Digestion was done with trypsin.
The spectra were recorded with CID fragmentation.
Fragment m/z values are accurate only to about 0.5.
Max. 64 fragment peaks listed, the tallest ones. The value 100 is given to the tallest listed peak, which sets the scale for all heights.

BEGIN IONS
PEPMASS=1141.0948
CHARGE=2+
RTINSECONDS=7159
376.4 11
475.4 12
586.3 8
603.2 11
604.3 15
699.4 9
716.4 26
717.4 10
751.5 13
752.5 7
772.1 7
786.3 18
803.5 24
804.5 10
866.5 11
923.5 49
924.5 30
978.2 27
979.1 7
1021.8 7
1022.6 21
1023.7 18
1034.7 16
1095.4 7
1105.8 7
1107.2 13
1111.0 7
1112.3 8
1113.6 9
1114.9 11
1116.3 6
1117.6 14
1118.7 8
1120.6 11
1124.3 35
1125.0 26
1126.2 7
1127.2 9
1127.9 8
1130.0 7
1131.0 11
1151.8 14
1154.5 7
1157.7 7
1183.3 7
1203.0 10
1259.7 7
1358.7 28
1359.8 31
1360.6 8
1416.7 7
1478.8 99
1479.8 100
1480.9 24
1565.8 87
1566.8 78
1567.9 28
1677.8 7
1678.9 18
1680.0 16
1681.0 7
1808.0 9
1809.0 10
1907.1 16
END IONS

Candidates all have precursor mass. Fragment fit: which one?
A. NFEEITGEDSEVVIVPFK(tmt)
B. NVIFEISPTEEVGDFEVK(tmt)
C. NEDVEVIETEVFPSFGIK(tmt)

Choose B, NVIFEISPTEEVGDFEVK(tmt). Looking at matched b and y ions, we get 1 for A, 21 for B and 1 for C.

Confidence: firm
Peak labels:
376.4  y1
475.4  y2
604.3  y3
751.5  y4
866.5  y5
923.5  y6
1022.6  y7
1151.8  y8
1478.8  y11
1565.8  y12
1678.9  y13
1808.0  y14
978.2  y15^2
1034.7  y16^2
603.2  b5
716.4  b6
803.5  b7
1259.7  b11
1358.7  b12
1677.8  b15
586.3  b5-NH3
699.4  b6-NH3
786.3  b7-NH3
1113.6  b10-NH3
717.4  b6+i
752.5  y4+i
804.5  b7+i
924.5  y6+i
1479.8  y11+i
1566.8  y12+i
1680.0  y13+i
1809.0  y14+i